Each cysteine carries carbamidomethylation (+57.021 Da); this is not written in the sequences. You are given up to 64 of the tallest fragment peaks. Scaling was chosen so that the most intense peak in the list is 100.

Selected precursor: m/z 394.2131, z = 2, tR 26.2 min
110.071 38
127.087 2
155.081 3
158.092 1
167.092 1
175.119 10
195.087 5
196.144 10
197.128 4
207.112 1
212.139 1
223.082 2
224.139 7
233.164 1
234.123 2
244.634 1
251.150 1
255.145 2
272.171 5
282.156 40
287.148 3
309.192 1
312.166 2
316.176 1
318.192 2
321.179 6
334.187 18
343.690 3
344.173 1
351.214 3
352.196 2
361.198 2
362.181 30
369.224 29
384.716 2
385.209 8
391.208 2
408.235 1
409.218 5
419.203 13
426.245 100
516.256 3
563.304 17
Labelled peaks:
426.25 y(4)
282.16 y(5)^2
110.07 Imm-H
362.18 b(3)
369.22 y(3)
334.19 a(3)
563.30 y(5)
419.20 b(4)
175.12 y(1)
385.21 precursor-H2O^2
195.09 int. HG
409.22 y(4)-NH3
272.17 y(2)
197.13 a(2)
516.26 b(5)
155.08 int. GP
351.21 y(3)-H2O
255.15 y(2)-NH3
352.20 y(3)-NH3
391.21 a(4)
127.09 int. GP-CO
158.09 y(1)-NH3
167.09 int. HG-CO
344.17 b(3)-H2O
408.24 y(4)-H2O
207.11 b(2)-H2O
251.15 int. LH
Peptide matches: {"(-17.03)-QLHGPPR": "99%"}
Modified residues: cyclisation to pyroglutamate on the N-terminus | Mass error: -2.6 ppm | From protein: Basigin (BSG, P35613) | Residues: 216-222 | Precursor neutral mass: 786.412 Da | Residues whose order the peaks leave open: Q1-L2

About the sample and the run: The sample material stems from Homo sapiens. Fragmentation type: HCD.